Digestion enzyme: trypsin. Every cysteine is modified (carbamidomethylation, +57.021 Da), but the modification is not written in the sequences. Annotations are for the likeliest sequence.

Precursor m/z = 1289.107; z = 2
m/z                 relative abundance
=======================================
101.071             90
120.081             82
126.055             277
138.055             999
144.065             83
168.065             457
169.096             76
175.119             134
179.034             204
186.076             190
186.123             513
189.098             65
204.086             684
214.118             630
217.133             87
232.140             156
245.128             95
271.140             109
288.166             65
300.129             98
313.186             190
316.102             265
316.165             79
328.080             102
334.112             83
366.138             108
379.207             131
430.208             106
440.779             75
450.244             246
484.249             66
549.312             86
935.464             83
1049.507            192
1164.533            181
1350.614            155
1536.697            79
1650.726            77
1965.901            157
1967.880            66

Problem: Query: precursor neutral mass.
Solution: The neutral mass is 2576.199 Da, from (m/z − 1.00728) × 2.

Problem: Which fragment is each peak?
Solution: y1 (175.119), y2 (232.140), y3 (379.207), y4 (450.244), y5 (549.312), y9 (935.464), y10 (1049.507), y11 (1164.533), y12 (1350.614), y13 (1536.697), y14 (1650.726), y17 (1965.901), b2 (214.118), b3 (313.186), b5 (484.249), a2 (186.123), internal PF-CO (217.133), internal PF (245.128), internal VNG (271.140), internal NGQ (300.129), internal PFA (316.165), internal GQPF (430.208), imm(Q) (101.071), imm(F) (120.081)

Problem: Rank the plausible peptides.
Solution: NVVNGQPFANWWDNGSNQVAFGR [99%]

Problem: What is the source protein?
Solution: Alpha-amylase (Amy1, A0A8I5ZY75), residues 437 to 459 (other genes whose proteins hold it: 1).

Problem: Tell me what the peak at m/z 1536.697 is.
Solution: m/z 1536.697 is due to y13, that is, the last 13 residues (WWDNGSNQVAFGR), charge 1+.

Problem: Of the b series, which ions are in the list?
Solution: b2, b3 and b5.

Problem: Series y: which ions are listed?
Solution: y1, y2, y3, y4, y5, y9, y10, y11, y12, y13, y14 and y17.